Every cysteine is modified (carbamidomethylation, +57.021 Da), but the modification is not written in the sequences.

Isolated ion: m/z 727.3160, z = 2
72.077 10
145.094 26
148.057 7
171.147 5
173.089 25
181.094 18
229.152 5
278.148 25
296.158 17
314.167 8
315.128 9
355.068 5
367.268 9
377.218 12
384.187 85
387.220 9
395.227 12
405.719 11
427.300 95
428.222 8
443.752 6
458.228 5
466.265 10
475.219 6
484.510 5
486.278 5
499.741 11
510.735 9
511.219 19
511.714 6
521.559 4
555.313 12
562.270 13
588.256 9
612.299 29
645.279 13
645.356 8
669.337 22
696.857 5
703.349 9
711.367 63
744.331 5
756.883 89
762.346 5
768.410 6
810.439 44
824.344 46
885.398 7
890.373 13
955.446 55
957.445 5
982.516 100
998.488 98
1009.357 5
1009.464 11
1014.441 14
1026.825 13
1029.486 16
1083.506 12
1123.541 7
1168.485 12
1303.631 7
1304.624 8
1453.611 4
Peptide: EGVFMYDHEGNR
Probability: 0.90
Molecular formula: C62H88N18O21S
Monoisotopic mass: 1452.6092 Da
Mass error: +5.7 ppm
Source protein: CDGSH-type zinc finger domain protein (CPM_0280, A0A1N5SPP9)
Location: 48-59
Species: Cuniculiplasma divulgatum
Precursor neutral mass: 1452.617 Da
Ions assigned: 475.219 (y4), 511.219 (y8^2), 824.344 (b7-H2O), 890.373 (y7), 1168.485 (y9), 1453.611 (p)

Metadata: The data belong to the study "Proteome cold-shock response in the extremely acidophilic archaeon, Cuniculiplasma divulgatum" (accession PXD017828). The sample was prepared from Cuniculiplasma divulgatum. Protease for the digest: trypsin.